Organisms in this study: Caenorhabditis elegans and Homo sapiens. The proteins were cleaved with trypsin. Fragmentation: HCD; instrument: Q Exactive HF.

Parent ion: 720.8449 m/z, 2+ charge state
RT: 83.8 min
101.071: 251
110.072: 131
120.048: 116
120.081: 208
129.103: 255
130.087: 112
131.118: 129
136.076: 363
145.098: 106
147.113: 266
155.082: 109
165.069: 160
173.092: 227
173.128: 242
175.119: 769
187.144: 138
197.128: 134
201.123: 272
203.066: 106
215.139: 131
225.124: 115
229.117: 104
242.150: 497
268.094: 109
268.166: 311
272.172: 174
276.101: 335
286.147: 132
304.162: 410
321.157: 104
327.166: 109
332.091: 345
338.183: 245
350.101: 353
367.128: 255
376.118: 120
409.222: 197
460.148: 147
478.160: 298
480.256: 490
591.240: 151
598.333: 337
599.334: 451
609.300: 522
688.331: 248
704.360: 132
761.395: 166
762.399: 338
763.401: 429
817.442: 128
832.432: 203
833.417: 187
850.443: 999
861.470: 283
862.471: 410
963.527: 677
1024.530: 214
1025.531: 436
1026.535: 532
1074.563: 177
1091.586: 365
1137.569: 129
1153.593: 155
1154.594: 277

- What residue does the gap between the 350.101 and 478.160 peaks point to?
  The spacing comes out at 128.059. That corresponds to glutamine (Q), residue mass 128.059.

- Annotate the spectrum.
  175.119	y1
338.183	y2
409.222	y3
480.256	y4
609.300	y5
850.443	y7
963.527	y8
1091.586	y9
203.066	b2
350.101	b3
478.160	b4
591.240	b5
321.157	y2-NH3
832.432	y7-H2O
833.417	y7-NH3
1074.563	y9-NH3
332.091	b3-H2O
460.148	b4-H2O
242.150	internal QL
276.101	internal M(+15.99)Q
101.071	Q immonium
136.076	Y immonium

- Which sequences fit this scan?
  DSM(+15.99)QLQLEAAYR, 0.99

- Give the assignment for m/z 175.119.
  mz=175.119; ion=y1; description=the last residue (R), charge 1+